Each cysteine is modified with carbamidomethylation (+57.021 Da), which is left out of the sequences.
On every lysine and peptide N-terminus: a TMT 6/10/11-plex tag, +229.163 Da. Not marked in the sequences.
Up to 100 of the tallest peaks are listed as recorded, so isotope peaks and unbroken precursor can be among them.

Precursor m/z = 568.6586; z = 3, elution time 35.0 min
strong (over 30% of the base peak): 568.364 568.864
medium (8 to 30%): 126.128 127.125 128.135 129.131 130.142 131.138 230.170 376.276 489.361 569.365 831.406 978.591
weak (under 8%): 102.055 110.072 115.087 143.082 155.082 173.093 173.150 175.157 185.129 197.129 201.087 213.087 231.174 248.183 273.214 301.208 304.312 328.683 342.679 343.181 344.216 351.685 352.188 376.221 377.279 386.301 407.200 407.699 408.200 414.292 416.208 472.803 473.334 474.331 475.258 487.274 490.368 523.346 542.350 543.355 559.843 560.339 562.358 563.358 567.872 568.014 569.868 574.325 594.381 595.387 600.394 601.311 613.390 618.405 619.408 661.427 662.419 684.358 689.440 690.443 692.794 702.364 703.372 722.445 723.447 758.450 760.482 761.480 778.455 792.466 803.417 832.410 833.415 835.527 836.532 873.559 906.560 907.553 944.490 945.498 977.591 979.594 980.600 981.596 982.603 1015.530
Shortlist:
1. EQNTELAAELK (very high)
Elemental formula: C68[13C]8H128N16[15N]2O25
Monoisotopic mass: 1702.9507 Da
Mass error: +1.9 ppm
Intensity explained: 38%
Protein match: GRIP1-associated protein 1 (Gripap1, Q9JHZ4)
Taxon: Rattus norvegicus
Peak identities: y1 (376.28) | tag reporter (131.14) | b5 (831.41) | tag reporter (126.13) | tag reporter (130.14) | tag reporter (127.13) | tag reporter (129.13) | tag ion (230.17) | tag reporter (128.14) | y2 (489.36) | y4 (689.44) | y3 (618.41) | y5 (760.48) | b5+i (832.41) | E immonium (102.06) | b6 (944.49) | y1+i (377.28) | b4 (702.36) | b3 (601.31) | y2+i (490.37) | y4+i (690.44) | b7 (1015.53) | b4-H2O (684.36) | y3+i (619.41) | b6+i (945.50) | b2 (487.27) | y6 (873.56) | y3-H2O (600.39) | y5+i (761.48) | a5 (803.42) | b5+2i (833.42) | b4+i (703.37) | tag ion+i (231.17)

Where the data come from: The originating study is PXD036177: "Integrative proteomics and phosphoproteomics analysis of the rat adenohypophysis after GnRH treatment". Organism of origin: Rattus norvegicus. Proteolysis was carried out with trypsin. The peptide ions were fragmented by HCD; the mass spectrometer was Q Exactive HF.